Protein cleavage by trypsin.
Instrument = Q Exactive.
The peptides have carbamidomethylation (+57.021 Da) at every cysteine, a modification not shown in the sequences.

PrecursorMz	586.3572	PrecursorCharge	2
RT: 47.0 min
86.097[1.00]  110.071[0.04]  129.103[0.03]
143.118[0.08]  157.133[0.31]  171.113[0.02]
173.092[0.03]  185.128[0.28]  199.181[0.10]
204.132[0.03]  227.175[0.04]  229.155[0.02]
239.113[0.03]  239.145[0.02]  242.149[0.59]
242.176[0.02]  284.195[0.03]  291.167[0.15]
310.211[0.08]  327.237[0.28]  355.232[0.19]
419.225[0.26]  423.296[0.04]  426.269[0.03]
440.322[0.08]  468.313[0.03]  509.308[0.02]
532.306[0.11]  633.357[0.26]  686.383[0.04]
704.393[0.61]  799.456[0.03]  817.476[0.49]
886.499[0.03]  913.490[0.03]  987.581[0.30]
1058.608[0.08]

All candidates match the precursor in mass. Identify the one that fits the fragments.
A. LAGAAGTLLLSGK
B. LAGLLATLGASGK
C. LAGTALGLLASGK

Option: B; peptide: LAGLLATLGASGK.

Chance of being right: 99%
Matched peaks: 86.097 [imm(L/I)]; 704.393 [y8]; 242.149 [b3]; 817.476 [y9]; 157.133 [a2]; 987.581 [y11]; 185.128 [b2]; 327.237 [a4]; 419.225 [y5]; 633.357 [y7]; 355.232 [b4]; 291.167 [y3]; 532.306 [y6]; 199.181 [LL-CO internal]; 143.118 [GL-CO internal]; 1058.608 [y12]; 440.322 [a5]; 686.383 [y8-H2O]; 227.175 [LL internal]; 799.456 [y9-H2O]; 284.195 [GLL internal]; 204.132 [y2]; 173.092 [AT internal]; 468.313 [b5]; 129.103 [y1-H2O]; 171.113 [GL internal]